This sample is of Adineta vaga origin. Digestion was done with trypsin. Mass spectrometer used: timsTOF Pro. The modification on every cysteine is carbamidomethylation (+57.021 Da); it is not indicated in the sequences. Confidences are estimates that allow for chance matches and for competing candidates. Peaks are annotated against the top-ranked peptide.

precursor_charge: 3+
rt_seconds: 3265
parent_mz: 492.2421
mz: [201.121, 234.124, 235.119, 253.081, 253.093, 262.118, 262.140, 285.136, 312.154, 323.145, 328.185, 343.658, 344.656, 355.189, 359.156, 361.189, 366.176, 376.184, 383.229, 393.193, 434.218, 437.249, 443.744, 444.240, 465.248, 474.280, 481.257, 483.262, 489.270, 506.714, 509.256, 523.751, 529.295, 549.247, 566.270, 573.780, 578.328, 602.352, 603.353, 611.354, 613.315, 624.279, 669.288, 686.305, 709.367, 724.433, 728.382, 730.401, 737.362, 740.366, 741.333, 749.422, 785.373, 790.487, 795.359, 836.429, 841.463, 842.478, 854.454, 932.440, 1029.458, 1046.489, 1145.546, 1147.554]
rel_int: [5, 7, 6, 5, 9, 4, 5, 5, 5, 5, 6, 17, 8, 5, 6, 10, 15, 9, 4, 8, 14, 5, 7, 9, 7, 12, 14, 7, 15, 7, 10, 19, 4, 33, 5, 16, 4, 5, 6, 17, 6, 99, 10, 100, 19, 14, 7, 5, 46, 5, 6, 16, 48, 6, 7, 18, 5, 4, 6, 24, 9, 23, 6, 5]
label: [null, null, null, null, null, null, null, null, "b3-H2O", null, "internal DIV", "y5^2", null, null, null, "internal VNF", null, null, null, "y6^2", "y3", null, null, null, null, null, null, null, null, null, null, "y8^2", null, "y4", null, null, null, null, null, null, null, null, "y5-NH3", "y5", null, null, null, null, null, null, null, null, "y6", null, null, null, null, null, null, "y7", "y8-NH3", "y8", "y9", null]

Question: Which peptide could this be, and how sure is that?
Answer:
#1 TDIVNFVHDQMR	0.99

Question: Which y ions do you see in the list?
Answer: y3, y4, y5, y6, y7, y8 and y9.

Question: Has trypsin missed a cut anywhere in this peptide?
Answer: There are none.

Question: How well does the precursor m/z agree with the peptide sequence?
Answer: With a calculated m/z of 492.2418, the error comes to +0.7 ppm.